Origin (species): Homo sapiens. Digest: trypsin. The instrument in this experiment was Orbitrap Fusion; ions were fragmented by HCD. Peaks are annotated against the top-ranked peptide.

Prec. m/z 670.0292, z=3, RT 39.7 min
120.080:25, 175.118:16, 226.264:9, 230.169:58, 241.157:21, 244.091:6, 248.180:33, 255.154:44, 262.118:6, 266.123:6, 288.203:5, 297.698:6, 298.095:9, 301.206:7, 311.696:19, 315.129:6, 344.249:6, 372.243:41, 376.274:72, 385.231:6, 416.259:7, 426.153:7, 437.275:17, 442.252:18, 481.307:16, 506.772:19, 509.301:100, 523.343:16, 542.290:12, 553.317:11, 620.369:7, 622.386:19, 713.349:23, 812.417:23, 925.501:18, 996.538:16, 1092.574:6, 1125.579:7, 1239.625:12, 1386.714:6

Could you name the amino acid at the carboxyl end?
R, arginine.

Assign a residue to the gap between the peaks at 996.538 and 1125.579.
Delta = 129.041; match: glutamate (E) (residue mass 129.043).

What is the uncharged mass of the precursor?
The value is 2007.066 Da, the product of (m/z − 1.00728) and 3.

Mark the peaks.
120.080 = Imm-F; 175.118 = y1; 230.169 = intact tag; 244.091 = int. NE; 255.154 = b3(2+); 262.118 = int. FN; 266.123 = int. HQ; 288.203 = y2; 298.095 = int. C(+57.02)H; 301.206 = b1; 311.696 = b4(2+); 315.129 = int. NEA; 344.249 = a2; 372.243 = b2; 385.231 = b5(2+); 416.259 = y3; 426.153 = int. C(+57.02)HQ; 442.252 = b6(2+); 481.307 = a3; 506.772 = b7(2+); 509.301 = b3; 542.290 = b8(2+); 553.317 = y4; 622.386 = b4; 713.349 = y5; 812.417 = y6; 925.501 = y7; 996.538 = y8; 1125.579 = y9; 1239.625 = y10

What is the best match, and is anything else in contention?
(+229.16)-AAHIFNEALVC(+57.02)HQIR
Chance of being right: 0.99

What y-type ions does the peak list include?
y1, y2, y3, y4, y5, y6, y7, y8, y9 and y10.